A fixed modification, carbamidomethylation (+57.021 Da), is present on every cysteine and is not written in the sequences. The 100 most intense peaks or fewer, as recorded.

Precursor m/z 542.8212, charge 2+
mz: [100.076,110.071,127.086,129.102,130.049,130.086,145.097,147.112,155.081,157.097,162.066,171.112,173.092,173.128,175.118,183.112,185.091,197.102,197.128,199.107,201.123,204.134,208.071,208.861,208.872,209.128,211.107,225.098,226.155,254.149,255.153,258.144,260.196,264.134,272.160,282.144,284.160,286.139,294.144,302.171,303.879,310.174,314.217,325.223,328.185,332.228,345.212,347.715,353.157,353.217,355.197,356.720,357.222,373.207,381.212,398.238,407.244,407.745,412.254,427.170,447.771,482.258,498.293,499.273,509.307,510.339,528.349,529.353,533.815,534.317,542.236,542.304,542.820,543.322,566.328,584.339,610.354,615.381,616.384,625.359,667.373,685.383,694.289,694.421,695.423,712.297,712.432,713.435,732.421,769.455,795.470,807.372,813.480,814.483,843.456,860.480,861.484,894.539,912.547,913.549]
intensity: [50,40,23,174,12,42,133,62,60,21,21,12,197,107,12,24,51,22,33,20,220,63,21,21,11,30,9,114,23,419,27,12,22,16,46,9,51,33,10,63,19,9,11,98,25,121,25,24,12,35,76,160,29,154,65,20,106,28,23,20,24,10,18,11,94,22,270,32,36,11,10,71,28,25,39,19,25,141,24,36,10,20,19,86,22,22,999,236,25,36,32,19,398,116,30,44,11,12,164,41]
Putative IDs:
  ATVTPSPVKGK (confident)
Mass error: -0.9 ppm
Intensity explained: 85%
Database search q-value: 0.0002
Protein's organism: Homo sapiens
Neutral mass: 1083.628 Da
Order taken from the database: A1-T2, P7-V8
Assigned peaks: 147.112 y1, 204.134 y2, 332.228 y3, 528.349 y5, 615.381 y6, 712.432 y7, 356.720 y7^2, 813.480 y8, 407.244 y8^2, 912.547 y9, 173.092 b2, 272.160 b3, 373.207 b4, 129.102 y1-H2O, 130.086 y1-NH3, 314.217 y3-H2O, 694.421 y7-H2O, 347.715 y7-H2O^2, 795.470 y8-H2O, 398.238 y8-H2O^2, 894.539 y9-H2O, 447.771 y9-H2O^2, 498.293 y10-H2O^2, 155.081 b2-H2O, 254.149 b3-H2O, 355.197 b4-H2O, 145.097 a2, 345.212 a4, 533.815 p-H2O^2, 542.820 p^2, 157.097 internal-PS-CO, 171.112 internal-TP-CO, 173.128 internal-TV-CO, 183.112 internal-TV-H2O, 185.091 internal-PS, 197.128 internal-PV, 199.107 internal-TP, 201.123 internal-TV, 264.134 internal-PSP-H2O, 282.144 internal-PSP, 284.160 internal-SPV, 286.139 internal-TPS, 302.171 internal-TVT, 325.223 internal-PVK, 381.212 internal-PSPV, 412.254 internal-SPVK, 509.307 internal-PSPVK, 566.328 internal-PSPVKG, 255.153 b3-H2O isotope, 357.222 y7^2 isotope, 407.745 y8^2 isotope, 529.353 y5 isotope, 534.317 p-H2O^2 isotope, 543.322 p^2 isotope, 616.384 y6 isotope, 695.423 y7-H2O isotope, 713.435 y7 isotope, 814.483 y8 isotope, 913.549 y9 isotope

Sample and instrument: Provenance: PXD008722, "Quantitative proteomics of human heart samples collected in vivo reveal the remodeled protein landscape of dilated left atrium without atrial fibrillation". organism=Homo sapiens. Conditions of this sample: material: right atrium biopsy; clinical group: mitral valve regurgitation; fraction: 11. For digestion, trypsin was used. Instrument: Q Exactive; fragmentation: HCD.